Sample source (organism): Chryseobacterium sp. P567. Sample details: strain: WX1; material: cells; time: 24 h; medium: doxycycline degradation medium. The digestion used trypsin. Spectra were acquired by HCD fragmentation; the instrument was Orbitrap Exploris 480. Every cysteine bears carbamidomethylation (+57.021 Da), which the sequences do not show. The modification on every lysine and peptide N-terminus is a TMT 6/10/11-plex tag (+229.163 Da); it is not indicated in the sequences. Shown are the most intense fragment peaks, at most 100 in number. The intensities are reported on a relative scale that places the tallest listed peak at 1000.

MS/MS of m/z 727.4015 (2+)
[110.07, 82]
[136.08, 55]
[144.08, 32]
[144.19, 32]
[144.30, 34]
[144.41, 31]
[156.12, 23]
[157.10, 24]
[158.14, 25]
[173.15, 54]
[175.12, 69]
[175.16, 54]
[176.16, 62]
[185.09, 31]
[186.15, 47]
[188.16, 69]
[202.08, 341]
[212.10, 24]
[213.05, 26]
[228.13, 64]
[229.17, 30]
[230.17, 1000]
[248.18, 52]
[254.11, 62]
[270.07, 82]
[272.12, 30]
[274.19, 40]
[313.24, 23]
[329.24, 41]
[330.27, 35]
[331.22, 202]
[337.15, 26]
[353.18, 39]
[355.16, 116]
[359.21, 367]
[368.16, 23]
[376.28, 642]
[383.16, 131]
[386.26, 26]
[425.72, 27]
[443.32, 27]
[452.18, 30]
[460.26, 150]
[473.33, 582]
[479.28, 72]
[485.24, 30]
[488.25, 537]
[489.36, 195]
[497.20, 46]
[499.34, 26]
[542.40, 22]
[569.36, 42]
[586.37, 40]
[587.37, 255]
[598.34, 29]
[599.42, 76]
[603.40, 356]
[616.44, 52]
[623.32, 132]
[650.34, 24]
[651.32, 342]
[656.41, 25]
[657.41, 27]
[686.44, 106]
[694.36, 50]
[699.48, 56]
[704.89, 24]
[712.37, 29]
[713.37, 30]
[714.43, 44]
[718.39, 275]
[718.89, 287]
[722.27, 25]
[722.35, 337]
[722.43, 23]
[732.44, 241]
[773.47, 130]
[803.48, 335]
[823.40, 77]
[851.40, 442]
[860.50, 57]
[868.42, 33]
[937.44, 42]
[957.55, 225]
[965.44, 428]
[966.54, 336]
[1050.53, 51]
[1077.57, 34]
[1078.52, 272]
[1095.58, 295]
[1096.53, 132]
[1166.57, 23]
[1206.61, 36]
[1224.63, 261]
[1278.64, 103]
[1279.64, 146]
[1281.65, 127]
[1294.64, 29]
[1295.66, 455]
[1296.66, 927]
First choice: EEYAENLK
P(correct): 99%
Lower-ranked matches: none in contention
Elemental formula: C59[13C]8H106N12[15N]2O21
Monoisotopic mass: 1452.7866 Da
Intensity explained: 55%
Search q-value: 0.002
Residues whose order the peaks leave open: none
Ion assignments: 136.08 is immonium Y, 228.13 is int NL, 230.17 is intact tag, 331.22 is a1, 359.21 is b1, 376.28 is y1, 460.26 is a2, 488.25 is b2, 489.36 is y2, 586.37 is y3-NH3, 603.40 is y3, 623.32 is a3, 651.32 is b3, 694.36 is a4, 714.43 is y4-H2O, 718.39 is parent-H2O^2, 718.89 is parent-NH3^2, 722.35 is b4, 732.44 is y4, 803.48 is y5, 823.40 is a5, 851.40 is b5, 937.44 is a6, 965.44 is b6, 966.54 is y6, 1050.53 is a7, 1077.57 is y7-H2O, 1078.52 is b7, 1095.58 is y7